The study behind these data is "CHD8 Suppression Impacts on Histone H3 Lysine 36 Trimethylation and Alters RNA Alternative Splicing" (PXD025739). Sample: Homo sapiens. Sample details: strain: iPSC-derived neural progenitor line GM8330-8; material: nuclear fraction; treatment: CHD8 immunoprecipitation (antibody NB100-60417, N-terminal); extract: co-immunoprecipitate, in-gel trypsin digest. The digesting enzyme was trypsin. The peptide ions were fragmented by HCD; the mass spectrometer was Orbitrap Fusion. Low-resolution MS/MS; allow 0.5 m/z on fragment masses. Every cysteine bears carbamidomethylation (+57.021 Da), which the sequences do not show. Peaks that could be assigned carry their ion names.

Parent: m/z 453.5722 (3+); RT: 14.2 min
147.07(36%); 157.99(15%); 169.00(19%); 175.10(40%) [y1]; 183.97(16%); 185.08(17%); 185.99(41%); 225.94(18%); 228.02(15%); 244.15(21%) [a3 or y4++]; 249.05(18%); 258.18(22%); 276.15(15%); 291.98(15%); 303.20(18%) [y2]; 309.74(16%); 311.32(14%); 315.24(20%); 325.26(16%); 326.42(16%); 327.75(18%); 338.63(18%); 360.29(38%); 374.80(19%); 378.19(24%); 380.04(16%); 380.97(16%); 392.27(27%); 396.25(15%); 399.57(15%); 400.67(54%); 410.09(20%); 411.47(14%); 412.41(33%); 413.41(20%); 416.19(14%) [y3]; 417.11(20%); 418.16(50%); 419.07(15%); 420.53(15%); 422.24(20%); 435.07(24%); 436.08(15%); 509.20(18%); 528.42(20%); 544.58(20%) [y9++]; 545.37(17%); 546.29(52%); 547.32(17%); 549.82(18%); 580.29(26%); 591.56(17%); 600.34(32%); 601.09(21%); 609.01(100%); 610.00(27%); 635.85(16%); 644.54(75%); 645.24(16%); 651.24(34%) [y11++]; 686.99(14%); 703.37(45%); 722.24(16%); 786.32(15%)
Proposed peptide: GDVESRLDALQR (0.80) or another sequence or form (0.20)
Neutral mass: 1357.695 Da